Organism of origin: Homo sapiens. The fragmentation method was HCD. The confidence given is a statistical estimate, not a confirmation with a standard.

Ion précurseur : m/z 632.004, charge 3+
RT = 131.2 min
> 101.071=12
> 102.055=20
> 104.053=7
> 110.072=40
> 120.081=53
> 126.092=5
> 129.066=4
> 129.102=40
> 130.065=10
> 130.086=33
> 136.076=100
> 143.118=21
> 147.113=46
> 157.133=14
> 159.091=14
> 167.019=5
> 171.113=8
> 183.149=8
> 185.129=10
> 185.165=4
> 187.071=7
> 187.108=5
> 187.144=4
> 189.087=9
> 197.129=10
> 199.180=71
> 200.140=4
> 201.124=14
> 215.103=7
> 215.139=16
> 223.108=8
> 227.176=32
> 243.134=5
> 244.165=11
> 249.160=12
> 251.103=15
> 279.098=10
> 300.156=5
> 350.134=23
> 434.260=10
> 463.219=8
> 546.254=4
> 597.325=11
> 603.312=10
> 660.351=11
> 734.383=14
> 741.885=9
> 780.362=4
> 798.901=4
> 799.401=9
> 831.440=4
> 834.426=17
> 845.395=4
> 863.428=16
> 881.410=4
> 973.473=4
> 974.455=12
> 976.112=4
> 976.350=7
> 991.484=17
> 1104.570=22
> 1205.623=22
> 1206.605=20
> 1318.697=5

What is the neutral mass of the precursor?
Multiplying (m/z − 1.00728) by 3 gives a neutral mass of 1892.990 Da.

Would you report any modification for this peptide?
Negative.

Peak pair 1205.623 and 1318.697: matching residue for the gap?
The gap comes to 113.074. The residue that fits is leucine or isoleucine (L/I), residue mass 113.084.

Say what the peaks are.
{"imm(Q)": 101.07, "imm(E)": 102.06, "imm(H)": 110.07, "y1-18": 129.10, "y1-17": 130.09, "imm(Y)": 136.08, "y1": 147.11, "int LA-28": 157.13, "int LA": 185.13, "int AD": 187.07, "int LT-28": 187.14, "int LT-18": 197.13, "a2": 199.18, "int SL": 201.12, "int LT": 215.14, "int YS-28": 223.11, "b2": 227.18, "int YS": 251.10, "int DY": 279.10, "int LAD": 300.16, "int ADY": 350.13, "y4": 434.26, "int LADY": 463.22, "y5": 597.33, "y10^2+": 603.31, "y6": 734.38, "y13^2+": 798.90, "y14^2+": 834.43, "y7": 863.43, "y8-18": 973.47, "y8-17": 974.46, "y8": 991.48, "y9": 1104.57, "y10": 1205.62, "y11": 1318.70}

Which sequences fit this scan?
  ILADYLTLQEHYSSLK, probability 99%

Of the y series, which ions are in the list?
y1, y4, y5, y6, y7, y8, y9, y10, y11, y13 and y14.